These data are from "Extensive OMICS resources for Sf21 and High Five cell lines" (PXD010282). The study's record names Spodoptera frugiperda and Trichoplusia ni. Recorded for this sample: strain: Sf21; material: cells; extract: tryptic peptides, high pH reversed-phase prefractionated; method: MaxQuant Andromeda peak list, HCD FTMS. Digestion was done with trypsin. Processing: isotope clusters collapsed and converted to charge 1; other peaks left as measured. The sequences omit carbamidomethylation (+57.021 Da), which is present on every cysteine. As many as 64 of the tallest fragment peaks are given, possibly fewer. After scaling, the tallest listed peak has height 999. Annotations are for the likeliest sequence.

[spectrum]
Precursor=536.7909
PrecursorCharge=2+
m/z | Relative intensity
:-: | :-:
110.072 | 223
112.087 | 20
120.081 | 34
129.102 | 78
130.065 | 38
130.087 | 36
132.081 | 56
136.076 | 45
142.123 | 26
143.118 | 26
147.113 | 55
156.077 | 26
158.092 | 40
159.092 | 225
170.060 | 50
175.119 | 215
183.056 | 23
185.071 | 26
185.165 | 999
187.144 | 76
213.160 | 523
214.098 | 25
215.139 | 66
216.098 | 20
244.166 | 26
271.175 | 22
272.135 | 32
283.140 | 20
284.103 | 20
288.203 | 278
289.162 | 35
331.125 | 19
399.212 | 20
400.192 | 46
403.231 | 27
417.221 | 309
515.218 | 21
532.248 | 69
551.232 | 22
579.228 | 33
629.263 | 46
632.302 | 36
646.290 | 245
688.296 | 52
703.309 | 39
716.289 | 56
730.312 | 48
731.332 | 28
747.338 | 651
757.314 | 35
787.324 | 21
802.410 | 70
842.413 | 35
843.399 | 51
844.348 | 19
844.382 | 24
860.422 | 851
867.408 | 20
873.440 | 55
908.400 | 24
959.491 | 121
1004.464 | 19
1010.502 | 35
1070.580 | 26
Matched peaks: 185.165 [a2+], 860.422 [y7+], 747.338 [y6+], 213.160 [b2+], 417.221 [y3+], 646.290 [y5+], 175.119 [y1+], 959.491 [y8+], 187.144 [int IT-CO], 532.248 [y4+], 215.139 [int IT], 843.399 [y7-NH3+], 730.312 [y6-NH3+], 629.263 [y5-NH3+], 400.192 [y3-NH3+], 158.092 [y1-NH3+], 289.162 [y2+], 842.413 [y7-H2O+], 272.135 [y2-NH3+], 515.218 [y4-NH3+], 216.098 [int TN], 112.087 [R-NH3 immonium], 399.212 [y3-H2O+], 331.125 [int TND]
Call: IVITNDQNR (confidence 99%)
Share of listed intensity explained: 70%
Backbone bonds with an ion: 8 of 8
Measured neutral mass: 1071.567 Da
Order taken from the database: none